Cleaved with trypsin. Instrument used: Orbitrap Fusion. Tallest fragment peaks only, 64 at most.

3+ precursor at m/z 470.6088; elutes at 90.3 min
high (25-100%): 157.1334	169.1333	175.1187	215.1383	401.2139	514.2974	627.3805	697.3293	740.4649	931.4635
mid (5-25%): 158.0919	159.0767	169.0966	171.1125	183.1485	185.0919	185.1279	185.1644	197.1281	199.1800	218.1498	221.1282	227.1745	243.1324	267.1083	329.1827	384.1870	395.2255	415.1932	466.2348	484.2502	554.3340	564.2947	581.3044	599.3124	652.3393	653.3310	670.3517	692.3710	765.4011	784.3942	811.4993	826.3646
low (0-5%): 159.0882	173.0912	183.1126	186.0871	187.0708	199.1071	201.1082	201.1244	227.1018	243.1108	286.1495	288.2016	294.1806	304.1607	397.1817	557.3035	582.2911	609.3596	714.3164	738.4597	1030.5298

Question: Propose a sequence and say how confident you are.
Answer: ALTGANAAILIPER
Assignment confidence: confident, 99%

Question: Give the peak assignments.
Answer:
* 157.1334 = a2
* 158.0919 = y1-17
* 159.0767 = internal TG
* 175.1187 = y1
* 185.1279 = b2
* 186.0871 = internal AN
* 197.1281 = internal LT-18
* 199.1071 = internal PE-28
* 199.1800 = internal IL-28
* 201.1082 = y3^2+
* 215.1383 = internal LT
* 227.1018 = internal PE
* 227.1745 = internal IL
* 286.1495 = y2-18
* 304.1607 = y2
* 384.1870 = y3-17
* 401.2139 = y3
* 514.2974 = y4
* 581.3044 = b7-18
* 582.2911 = b7-17
* 599.3124 = b7
* 627.3805 = y5
* 652.3393 = b8-18
* 670.3517 = b8
* 740.4649 = y6
* 811.4993 = y7

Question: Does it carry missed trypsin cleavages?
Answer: None present.

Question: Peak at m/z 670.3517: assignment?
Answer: The ion b8 gives the peak at m/z 670.3517; it corresponds to the first 8 residues (ALTGANAA), charge 1+.